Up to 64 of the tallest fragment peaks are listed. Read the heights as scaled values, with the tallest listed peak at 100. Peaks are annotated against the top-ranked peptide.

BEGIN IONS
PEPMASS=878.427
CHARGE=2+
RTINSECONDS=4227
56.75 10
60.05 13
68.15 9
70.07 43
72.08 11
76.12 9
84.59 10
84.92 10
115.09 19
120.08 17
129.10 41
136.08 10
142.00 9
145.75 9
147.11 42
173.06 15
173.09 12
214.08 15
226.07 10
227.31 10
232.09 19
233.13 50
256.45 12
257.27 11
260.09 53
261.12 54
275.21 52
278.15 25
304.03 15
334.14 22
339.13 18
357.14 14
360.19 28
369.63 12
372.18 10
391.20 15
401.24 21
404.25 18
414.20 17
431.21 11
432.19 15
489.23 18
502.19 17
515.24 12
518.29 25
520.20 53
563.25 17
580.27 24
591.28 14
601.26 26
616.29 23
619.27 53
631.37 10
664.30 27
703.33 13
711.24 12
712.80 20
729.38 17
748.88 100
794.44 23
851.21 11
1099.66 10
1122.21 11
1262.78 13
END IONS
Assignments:
147.11 y1
275.21 y2
404.25 y3
518.29 y4
631.37 y5
794.44 y6
748.88 y12²⁺
173.06 b2
260.09 b3
357.14 b4
520.20 b5
619.27 b6
129.10 y1-H2O
339.13 b4-H2O
502.19 b5-H2O
601.26 b6-H2O
232.09 a3
591.28 a6
233.13 internal PY-CO
261.12 internal PY
360.19 internal PYV
372.18 internal NEK
391.20 internal YLN
489.23 internal PYVE
703.33 internal PYVEVD
60.05 imm S
70.07 imm P
72.08 imm V
136.08 imm Y
Ranked matches:
1. DGSPYVEVDYLNEKK - very high, 99%
Formula: C78H118N18O28; Calculated monoisotopic mass: 1754.8363 Da; Intensity explained: 63%; Backbone bonds with an ion: 11 of 14; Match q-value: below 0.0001; Measured neutral mass: 1754.839 Da

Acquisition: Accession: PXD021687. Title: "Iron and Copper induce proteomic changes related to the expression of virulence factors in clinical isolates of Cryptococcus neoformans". The sample was taken from Cryptococcus neoformans VNI. Proteolysis was carried out with trypsin. For these measurements the instrument was Q Exactive HF.